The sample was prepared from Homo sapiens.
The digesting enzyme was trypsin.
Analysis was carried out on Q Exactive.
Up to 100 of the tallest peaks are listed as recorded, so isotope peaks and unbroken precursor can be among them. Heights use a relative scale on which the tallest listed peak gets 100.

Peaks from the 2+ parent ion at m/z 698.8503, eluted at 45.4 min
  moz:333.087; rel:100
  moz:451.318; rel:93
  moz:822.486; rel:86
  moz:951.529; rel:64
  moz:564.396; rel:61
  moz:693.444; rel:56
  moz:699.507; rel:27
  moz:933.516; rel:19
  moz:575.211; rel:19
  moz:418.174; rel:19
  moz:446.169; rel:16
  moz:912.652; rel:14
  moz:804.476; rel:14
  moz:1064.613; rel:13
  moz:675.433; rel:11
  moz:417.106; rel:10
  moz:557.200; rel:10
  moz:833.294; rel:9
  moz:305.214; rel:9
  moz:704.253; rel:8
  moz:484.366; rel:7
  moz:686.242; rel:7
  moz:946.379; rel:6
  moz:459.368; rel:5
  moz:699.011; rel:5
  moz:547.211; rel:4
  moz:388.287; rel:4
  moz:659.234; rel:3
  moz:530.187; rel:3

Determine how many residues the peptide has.
Number of residues: 9.

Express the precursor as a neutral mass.
1395.686 Da, calculated as (m/z − 1.00728) × 2.

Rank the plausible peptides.
C(cam)GDLEEELK(tmtpro) (99%)

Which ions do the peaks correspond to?
305.214 whole tag, 333.087 b3, 418.174 a4, 446.169 b4, 451.318 y1, 557.200 b5-18, 564.396 y2, 575.211 b5, 675.433 y3-18, 686.242 b6-18, 693.444 y3, 704.253 b6, 804.476 y4-18, 822.486 y4, 833.294 b7, 933.516 y5-18, 946.379 b8, 951.529 y5, 1064.613 y6

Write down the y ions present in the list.
y1, y2, y3, y4, y5 and y6.

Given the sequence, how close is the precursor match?
The m/z calculates to 698.8511, so the error is -1.1 ppm.